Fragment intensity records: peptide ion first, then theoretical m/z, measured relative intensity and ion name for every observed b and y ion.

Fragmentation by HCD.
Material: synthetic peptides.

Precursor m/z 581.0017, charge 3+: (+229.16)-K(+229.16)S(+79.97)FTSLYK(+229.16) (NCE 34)
1) 294.218 (40) b1++
2) 376.276 (100) y1
3) 377.717 (63) b2++
4) 451.251 (13) b3++
5) 501.775 (5) b4++
6) 539.339 (83) y2
7) 587.428 (8) b1
8) 652.423 (32) y3
9) 683.365 (6) b7++
10) 739.455 (50) y4
11) 840.503 (32) y5
12) 987.571 (33) y6

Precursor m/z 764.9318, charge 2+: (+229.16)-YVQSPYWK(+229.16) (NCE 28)
1) 376.276 (55) y1
2) 393.234 (83) b1
3) 411.739 (3) y4++
4) 492.302 (66) b2
5) 562.355 (27) y2
6) 620.361 (61) b3
7) 707.393 (63) b4
8) 725.418 (10) y3
9) 822.471 (100) y4
10) 909.503 (46) y5
11) 967.509 (16) b6
12) 1037.562 (32) y6
13) 1136.630 (25) y7
14) 1153.588 (9) b7

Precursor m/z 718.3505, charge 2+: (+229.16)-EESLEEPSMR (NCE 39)
1) 175.119 (64) y1
2) 306.159 (6) y2
3) 359.213 (26) b1
4) 488.255 (22) b2
5) 490.244 (100) y4
6) 575.287 (23) b3
7) 619.287 (19) y5
8) 688.371 (28) b4
9) 748.329 (8) y6
10) 817.414 (59) b5
11) 946.457 (47) b6
12) 948.445 (17) y8
13) 1077.488 (9) y9
14) 1130.542 (6) b8

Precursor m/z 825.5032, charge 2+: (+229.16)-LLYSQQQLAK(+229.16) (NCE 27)
1) 343.254 (100) b1
2) 376.276 (80) y1
3) 447.313 (60) y2
4) 456.338 (100) b2
5) 560.397 (40) y3
6) 619.402 (80) b3
7) 688.456 (40) y4
8) 706.434 (20) b4
9) 834.492 (40) b5
10) 944.573 (20) y6
11) 962.551 (20) b6
12) 1031.605 (60) y7
13) 1090.609 (20) b7
14) 1194.668 (60) y8
15) 1203.693 (20) b8
16) 1274.731 (20) b9
17) 1307.752 (40) y9

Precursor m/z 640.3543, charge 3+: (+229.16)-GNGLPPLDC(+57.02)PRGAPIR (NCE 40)
1) 175.119 (96) y1
2) 287.192 (8) b1
3) 288.203 (5) y2
4) 383.738 (8) y7++
5) 385.256 (9) y3
6) 401.235 (14) b2
7) 456.293 (3) y4
8) 458.256 (78) b3
9) 463.753 (64) y8++
10) 513.314 (19) y5
11) 571.340 (100) b4
12) 626.335 (9) y11++
13) 668.393 (3) b5
14) 674.861 (36) y12++
15) 731.403 (3) y13++
16) 759.914 (3) y14++
17) 766.468 (5) y7
18) 767.904 (9) b13++
19) 816.430 (3) b14++
20) 816.936 (5) y15++
21) 872.972 (9) b15++
22) 926.499 (11) y8
23) 993.557 (11) b8
24) 1251.663 (4) y11
25) 1348.715 (8) y12

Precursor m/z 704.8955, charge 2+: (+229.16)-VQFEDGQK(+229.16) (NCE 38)
1) 329.239 (84) b1
2) 376.276 (56) y1
3) 457.297 (54) b2
4) 561.356 (100) y3
5) 604.366 (33) b3
6) 676.383 (40) y4
7) 733.408 (40) b4
8) 848.435 (83) b5
9) 905.457 (24) b6
10) 952.494 (55) y6
11) 1080.552 (46) y7

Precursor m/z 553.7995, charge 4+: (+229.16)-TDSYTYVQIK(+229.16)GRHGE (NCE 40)
1) 148.060 (15) y1
2) 331.218 (5) b1
3) 342.141 (13) y3
4) 446.245 (48) b2
5) 456.764 (22) y6++
6) 513.306 (42) y7++
7) 533.277 (84) b3
8) 555.263 (8) y5
9) 577.336 (93) y8++
10) 626.870 (100) y9++
11) 696.340 (51) b4
12) 708.401 (50) y10++
13) 758.925 (23) y11++
14) 797.388 (40) b5
15) 960.451 (10) b6

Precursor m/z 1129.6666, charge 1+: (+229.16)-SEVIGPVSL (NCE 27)
1) 317.202 (3) b1
2) 415.255 (4) y4
3) 446.245 (19) b2
4) 472.277 (4) y5
5) 545.313 (55) b3
6) 585.361 (4) y6
7) 658.397 (100) b4
8) 684.429 (2) y7
9) 715.419 (50) b5
10) 812.472 (3) b6
11) 911.540 (29) b7
12) 998.572 (18) b8

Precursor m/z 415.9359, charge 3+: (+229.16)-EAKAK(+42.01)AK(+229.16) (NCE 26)
1) 224.160 (2) y2++
2) 279.676 (2) b3++
3) 309.213 (13) y3++
4) 344.731 (6) y4++
5) 376.276 (45) y1
6) 400.247 (14) b5++
7) 435.766 (2) b6++
8) 447.313 (100) y2
9) 558.345 (11) b3
10) 617.418 (10) y3
11) 688.456 (3) y4

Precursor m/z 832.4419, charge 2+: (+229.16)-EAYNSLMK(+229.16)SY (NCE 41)
1) 359.213 (100) b1
2) 430.250 (79) b2
3) 593.313 (40) b3
4) 626.371 (35) y3
5) 698.389 (10) b8++
6) 707.356 (60) b4
7) 757.412 (38) y4
8) 794.388 (83) b5
9) 870.496 (11) y5
10) 907.472 (50) b6
11) 957.528 (18) y6
12) 1038.513 (30) b7
13) 1071.571 (16) y7
14) 1234.634 (7) y8
15) 1305.671 (8) y9

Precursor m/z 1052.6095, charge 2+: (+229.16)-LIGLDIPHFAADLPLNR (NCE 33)
1) 175.119 (12) y1
2) 343.254 (44) b1
3) 456.338 (33) b2
4) 499.299 (26) y4
5) 513.360 (14) b3
6) 612.383 (100) y5
7) 626.444 (12) b4
8) 741.471 (96) b5
9) 746.922 (11) b12++
10) 803.464 (5) b13++
11) 854.555 (51) b6
12) 869.484 (8) y8
13) 1016.552 (12) y9
14) 1235.735 (7) b9
15) 1250.664 (74) y11
16) 1363.748 (33) y12
17) 1478.775 (6) y13
18) 1492.836 (22) b12
19) 1648.881 (13) y15
20) 1761.965 (8) y16

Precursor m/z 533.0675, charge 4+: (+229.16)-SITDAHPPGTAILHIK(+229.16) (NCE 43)
1) 313.713 (17) y3++
2) 317.202 (10) b1
3) 370.255 (3) y4++
4) 376.276 (67) y1
5) 393.587 (2) y9+++
6) 425.938 (2) y10+++
7) 426.797 (1) y5++
8) 427.732 (9) b6++
9) 430.286 (9) b2
10) 462.316 (2) y6++
11) 476.258 (4) b7++
12) 489.360 (62) y2
13) 531.334 (5) b3
14) 541.350 (6) y8++
15) 589.877 (14) y9++
16) 603.819 (7) b10++
17) 626.419 (34) y3
18) 638.403 (12) y10++
19) 639.338 (12) b11++
20) 646.361 (100) b4
21) 695.880 (7) b12++
22) 717.398 (51) b5
23) 739.503 (17) y4
24) 752.422 (2) b13++
25) 852.587 (3) y5
26) 854.457 (20) b6
27) 923.624 (1) y6
28) 1081.693 (1) y8
29) 1178.746 (1) y9